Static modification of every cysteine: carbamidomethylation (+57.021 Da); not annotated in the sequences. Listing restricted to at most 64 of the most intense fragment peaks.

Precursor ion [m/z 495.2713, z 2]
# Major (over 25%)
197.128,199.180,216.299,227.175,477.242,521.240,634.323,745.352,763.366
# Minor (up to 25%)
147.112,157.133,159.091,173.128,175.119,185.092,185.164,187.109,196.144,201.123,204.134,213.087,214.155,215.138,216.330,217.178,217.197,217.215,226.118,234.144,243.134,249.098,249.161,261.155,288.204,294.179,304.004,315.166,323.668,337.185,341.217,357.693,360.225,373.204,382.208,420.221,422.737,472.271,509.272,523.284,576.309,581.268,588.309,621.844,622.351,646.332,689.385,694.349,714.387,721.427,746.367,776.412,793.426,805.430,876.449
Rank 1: LIELGMEGK, 0.99
Modifications: none
Elemental formula: C43H76N10O14S
Calculated mass: 988.5263 Da
Cleavages seen: 6 of 8
Protein match: Endoplasmic reticulum aminopeptidase 2 (ERAP2, A6QPT7)
Residues: 834-842
Precursor neutral mass: 988.528 Da
Stretches of unproven order: G5-E7
Ions assigned:
147.11: y1
187.11: y2-NH3
199.18: a2
204.13: y2
227.18: b2
315.17: y3-H2O
521.24: y5
634.32: y6
745.35: y7-H2O
763.37: y7
876.45: y8
Probable co-eluting peptide: QIGVEHVVVYVNK, 3+, precursor 495.28. Ions: y2 261.16, y3 360.23, y4 523.28, y5 622.35, y6 721.43

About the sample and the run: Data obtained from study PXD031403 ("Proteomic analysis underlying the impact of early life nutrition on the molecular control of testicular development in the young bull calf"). Sample origin: Bos taurus. Sample conditions: material: testes parenchyma. The peptides result from digestion with trypsin. The mass spectrometer used was Q Exactive, with HCD as the fragmentation method.